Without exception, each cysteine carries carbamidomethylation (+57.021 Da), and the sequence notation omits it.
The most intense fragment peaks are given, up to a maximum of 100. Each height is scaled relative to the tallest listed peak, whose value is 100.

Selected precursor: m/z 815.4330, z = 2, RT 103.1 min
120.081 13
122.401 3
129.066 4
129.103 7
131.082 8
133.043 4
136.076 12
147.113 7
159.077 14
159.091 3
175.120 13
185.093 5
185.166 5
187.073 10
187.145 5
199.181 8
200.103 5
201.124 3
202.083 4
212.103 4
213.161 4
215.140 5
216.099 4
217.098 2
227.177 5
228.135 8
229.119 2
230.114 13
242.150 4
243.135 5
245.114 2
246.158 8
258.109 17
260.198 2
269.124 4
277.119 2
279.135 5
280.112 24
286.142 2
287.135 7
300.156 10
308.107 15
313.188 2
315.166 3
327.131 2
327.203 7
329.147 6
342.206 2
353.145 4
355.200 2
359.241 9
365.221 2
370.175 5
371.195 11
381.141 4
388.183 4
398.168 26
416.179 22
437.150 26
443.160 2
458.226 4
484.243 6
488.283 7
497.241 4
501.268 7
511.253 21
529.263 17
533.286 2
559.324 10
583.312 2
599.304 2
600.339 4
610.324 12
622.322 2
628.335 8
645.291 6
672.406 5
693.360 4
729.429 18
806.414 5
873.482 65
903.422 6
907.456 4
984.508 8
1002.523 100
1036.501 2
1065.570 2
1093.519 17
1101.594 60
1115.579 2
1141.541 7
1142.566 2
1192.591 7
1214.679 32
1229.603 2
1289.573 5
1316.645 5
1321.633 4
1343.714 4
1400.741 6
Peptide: SAAGELVEGSGLAELAR, confident, 99%
Modified residues: none; Formula: C68H116N20O26; Theoretical neutral mass: 1628.8370 Da; Explained intensity: 68%; Cleavages seen: 14 of 16; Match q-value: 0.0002; Protein match: Uncharacterized protein (NEMVEDRAFT_v1g173776, A7SSA9); Residues: 109-125; Protein's organism: Nematostella vectensis; Observed mass: 1628.851 Da; Stretches of unproven order: S1-A2, G9-S10
Peaks accounted for: 175.120 y1 +R | 246.158 y2 +A | 359.241 y3 +L | 488.283 y4 +E | 559.324 y5 +A | 672.406 y6 +L | 729.429 y7 +G | 873.482 y9 +GS | 1002.523 y10 +E | 1101.594 y11 +V | 1214.679 y12 +L | 1343.714 y13 +E | 1400.741 y14 +G | 159.077 b2 +SA | 230.114 b3 +A | 287.135 b4 +G | 416.179 b5 +E | 529.263 b6 +L | 628.335 b7 +V | 1142.566 b13 | 984.508 y10-H2O | 212.103 b3-H2O | 269.124 b4-H2O | 398.168 b5-H2O | 511.253 b6-H2O | 610.324 b7-H2O | 131.082 a2 | 388.183 a5 | 501.268 a6 | 600.339 a7 | 129.066 internal AG | 185.166 internal LV-CO | 187.073 internal GE | 200.103 internal AAG | 201.124 internal VE-CO | 202.083 internal GSG | 213.161 internal LV | 215.140 internal EL-CO | 229.119 internal VE | 242.150 internal GLA | 243.135 internal EL | 258.109 internal AGE | 286.142 internal VEG | 300.156 internal GEL | 315.166 internal GSGL | 329.147 internal AAGE | 342.206 internal ELV | 371.195 internal AGEL

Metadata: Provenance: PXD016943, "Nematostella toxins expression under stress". The sample comes from Nematostella vectensis. Conditions of this sample: material: whole polyps (3 females pooled); strain: North Carolina population; treatment: control (20 °C, normal conditions). Digestion was done with trypsin. Setup: Q Exactive, HCD.